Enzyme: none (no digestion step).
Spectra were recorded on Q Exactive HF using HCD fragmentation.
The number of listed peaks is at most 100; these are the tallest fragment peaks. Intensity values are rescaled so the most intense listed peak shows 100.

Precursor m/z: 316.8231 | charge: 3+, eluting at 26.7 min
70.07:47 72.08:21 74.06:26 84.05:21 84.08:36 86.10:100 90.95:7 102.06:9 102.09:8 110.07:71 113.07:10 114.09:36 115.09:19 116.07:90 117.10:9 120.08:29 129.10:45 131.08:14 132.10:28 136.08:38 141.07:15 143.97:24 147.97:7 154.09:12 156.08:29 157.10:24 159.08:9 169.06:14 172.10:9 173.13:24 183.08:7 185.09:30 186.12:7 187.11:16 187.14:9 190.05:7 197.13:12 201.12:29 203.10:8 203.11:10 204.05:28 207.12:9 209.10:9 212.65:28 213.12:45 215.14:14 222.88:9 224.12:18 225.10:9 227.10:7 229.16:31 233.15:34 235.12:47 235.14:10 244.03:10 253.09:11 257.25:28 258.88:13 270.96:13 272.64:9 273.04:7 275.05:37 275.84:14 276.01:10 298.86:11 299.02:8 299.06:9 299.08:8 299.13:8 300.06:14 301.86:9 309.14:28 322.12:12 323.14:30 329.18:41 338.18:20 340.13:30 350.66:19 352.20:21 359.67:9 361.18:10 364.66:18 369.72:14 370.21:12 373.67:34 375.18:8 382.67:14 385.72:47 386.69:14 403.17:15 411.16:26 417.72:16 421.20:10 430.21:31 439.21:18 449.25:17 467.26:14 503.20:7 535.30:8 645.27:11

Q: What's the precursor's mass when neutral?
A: 947.447 Da, i.e. (m/z − 1.00728) × 3.

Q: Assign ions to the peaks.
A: immonium P 70.07, immonium T 74.06, immonium L/I 86.10, immonium H 110.07, y1-H2O 114.09, a2 131.08, y1 132.10, b2-H2O 141.07, b2 159.08, y2-H2O 215.14, y2 233.15, int(SDH-H2O) 322.12, y6-H2O++ 329.18, y6++ 338.18, int(SDH) 340.13, y3-H2O 352.20, y3 370.21, y7-H2O++ 386.69, b4 411.16, y8-H2O++ 430.21, y8++ 439.21, y4-H2O 449.25, y4 467.26

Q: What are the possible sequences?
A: ASDHAPHTL, secure, 99%

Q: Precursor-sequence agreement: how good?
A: Referenced to the computed m/z of 316.8226, the error is +1.4 ppm.

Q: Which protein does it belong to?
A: Multifunctional protein CAD (CAD, P27708), residues 1684 to 1692.

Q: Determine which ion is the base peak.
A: That peak, m/z 86.10, is immonium L/I: the immonium ion of leucine or isoleucine.

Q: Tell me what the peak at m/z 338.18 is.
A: The identity of the m/z 338.18 peak is y6++: the last 6 residues (HAPHTL), charge 2+.